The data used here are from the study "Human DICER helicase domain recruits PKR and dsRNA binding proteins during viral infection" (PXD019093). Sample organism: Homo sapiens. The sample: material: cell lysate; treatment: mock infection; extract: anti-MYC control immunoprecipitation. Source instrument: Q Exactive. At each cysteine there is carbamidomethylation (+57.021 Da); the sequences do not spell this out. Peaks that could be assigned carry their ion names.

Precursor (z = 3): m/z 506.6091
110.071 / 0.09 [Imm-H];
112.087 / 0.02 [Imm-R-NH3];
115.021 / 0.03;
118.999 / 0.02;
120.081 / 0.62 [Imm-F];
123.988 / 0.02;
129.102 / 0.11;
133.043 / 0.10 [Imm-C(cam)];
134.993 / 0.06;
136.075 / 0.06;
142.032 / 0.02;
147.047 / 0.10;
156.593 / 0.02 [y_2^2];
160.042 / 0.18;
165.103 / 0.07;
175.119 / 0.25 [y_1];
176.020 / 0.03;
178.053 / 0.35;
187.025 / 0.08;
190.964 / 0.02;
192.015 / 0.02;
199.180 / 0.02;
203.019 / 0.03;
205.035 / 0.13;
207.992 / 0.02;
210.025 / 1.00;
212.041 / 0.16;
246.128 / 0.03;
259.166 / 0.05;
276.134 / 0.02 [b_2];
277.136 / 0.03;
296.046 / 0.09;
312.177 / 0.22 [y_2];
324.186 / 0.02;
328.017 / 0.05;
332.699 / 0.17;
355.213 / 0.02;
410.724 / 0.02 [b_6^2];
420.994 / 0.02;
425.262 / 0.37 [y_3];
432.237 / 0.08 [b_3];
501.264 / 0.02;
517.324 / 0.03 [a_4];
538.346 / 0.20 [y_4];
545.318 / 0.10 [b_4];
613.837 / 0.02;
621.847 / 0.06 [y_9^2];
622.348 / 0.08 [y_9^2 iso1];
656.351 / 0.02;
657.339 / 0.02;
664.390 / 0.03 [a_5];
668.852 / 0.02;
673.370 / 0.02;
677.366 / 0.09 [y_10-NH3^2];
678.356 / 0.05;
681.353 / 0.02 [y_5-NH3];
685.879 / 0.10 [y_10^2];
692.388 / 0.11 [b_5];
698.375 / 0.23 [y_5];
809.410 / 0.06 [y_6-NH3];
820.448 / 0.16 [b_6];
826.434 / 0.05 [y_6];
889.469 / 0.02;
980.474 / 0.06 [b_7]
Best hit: FQRLFQCLLHR
P(correct): 99%
Cleavages seen: 10 of 10; Protein: X-ray repair cross-complementing protein 5 (XRCC5, P13010); Position in protein: 487-497; Order taken from the database: none